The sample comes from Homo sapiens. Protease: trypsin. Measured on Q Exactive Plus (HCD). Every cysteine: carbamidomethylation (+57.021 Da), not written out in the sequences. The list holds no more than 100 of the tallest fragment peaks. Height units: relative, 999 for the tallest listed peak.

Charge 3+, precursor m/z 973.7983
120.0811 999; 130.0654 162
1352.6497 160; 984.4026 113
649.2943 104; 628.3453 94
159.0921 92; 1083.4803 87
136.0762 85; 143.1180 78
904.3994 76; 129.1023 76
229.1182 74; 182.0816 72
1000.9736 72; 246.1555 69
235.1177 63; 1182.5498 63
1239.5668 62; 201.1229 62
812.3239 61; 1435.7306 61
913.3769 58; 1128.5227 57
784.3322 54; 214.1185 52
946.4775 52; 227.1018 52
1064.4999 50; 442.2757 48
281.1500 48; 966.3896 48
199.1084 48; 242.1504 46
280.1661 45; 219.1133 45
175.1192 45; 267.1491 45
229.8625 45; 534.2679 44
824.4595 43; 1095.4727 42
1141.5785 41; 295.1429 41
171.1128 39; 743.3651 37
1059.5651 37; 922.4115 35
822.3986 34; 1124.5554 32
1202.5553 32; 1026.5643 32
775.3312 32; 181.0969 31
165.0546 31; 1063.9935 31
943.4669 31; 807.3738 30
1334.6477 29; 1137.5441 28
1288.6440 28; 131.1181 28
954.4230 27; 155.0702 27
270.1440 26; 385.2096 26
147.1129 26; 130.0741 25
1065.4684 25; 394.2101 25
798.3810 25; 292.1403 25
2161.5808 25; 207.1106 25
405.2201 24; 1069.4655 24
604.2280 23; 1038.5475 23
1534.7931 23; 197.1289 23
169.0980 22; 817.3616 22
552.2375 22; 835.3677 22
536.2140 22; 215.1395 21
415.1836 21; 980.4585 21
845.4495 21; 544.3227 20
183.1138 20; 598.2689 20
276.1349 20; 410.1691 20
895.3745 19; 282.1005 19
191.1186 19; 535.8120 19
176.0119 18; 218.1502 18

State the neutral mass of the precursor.
2918.373 Da [(m/z − 1.00728) × 3].

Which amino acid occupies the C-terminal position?
The residue is tyrosine (Y).

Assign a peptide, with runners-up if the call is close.
VEMEDAHTAVVGIPHGLEDWSFFAVY (firm, 99%)

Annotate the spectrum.
120.08 immonium F | 136.08 immonium Y | 143.12 int AV-28 | 159.09 immonium W | 171.11 int AV | 182.08 y1 | 191.12 int FA-28 | 201.12 a2 | 219.11 int FA | 229.12 b2 | 235.12 int PH | 267.15 int FF-28 | 281.15 y2 | 292.14 int PHG | 295.14 int FF | 415.18 int GLED | 534.27 int PHGLE | 536.21 int DWSF | 604.23 b5 | 649.29 int PHGLED | 784.33 a7 | 812.32 b7 | 822.40 b16(2+) | 895.37 b8-18 | 913.38 b8 | 943.47 b18(2+) | 966.39 b9-18 | 984.40 b9 | 1000.97 b19(2+) | 1065.47 b10-18 | 1083.48 b10 | 1128.52 b21-18(2+) | 1137.54 b21(2+) | 1182.55 b11 | 1239.57 b12 | 1334.65 b13-18 | 1352.65 b13

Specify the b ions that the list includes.
b2, b5, b7, b8, b9, b10, b11, b12, b13, b16, b18, b19 and b21.